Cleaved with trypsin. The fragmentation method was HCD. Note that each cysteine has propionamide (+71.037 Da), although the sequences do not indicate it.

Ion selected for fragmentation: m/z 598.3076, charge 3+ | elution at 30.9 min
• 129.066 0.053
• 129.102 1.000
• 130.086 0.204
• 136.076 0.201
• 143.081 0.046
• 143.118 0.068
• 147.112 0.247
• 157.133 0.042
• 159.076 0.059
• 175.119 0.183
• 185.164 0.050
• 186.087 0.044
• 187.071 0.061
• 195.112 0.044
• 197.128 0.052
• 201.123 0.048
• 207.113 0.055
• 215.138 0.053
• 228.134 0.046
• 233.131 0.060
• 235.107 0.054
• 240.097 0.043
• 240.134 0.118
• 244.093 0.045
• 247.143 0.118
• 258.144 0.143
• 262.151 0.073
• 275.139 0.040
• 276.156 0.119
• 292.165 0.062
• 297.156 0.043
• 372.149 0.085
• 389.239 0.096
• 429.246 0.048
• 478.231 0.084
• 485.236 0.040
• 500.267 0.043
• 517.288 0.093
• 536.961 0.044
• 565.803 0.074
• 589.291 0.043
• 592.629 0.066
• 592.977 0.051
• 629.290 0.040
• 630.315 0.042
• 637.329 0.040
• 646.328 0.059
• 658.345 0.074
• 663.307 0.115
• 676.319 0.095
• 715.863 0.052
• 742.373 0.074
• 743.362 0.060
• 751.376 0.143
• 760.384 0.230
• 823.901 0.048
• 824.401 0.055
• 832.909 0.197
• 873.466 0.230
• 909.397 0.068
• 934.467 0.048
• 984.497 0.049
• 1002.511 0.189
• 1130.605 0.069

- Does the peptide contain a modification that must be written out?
  No.

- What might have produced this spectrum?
  KYADGQKEINEQLEK (confidence 99%)

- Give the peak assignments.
  147.112 → y1
276.156 → y2
389.239 → y3
760.384 → y6
873.466 → y7
1002.511 → y8
1130.605 → y9
565.803 → y9(2+)
658.345 → y11(2+)
715.863 → y12(2+)
751.376 → y13(2+)
832.909 → y14(2+)
292.165 → b2
478.231 → b4
663.307 → b6
823.901 → b14(2+)
129.102 → y1-H2O
130.086 → y1-NH3
258.144 → y2-H2O
500.267 → y4-NH3
742.373 → y6-H2O
743.362 → y6-NH3
984.497 → y8-H2O
824.401 → y14-NH3(2+)
275.139 → b2-NH3
592.629 → precursor-NH3(3+)
159.076 → int. AD-CO
186.087 → int. GQ
187.071 → int. AD
207.113 → int. YA-CO
228.134 → int. IN
235.107 → int. YA
244.093 → int. NE
372.149 → int. NEQ
485.236 → int. INEQ
136.076 → imm Y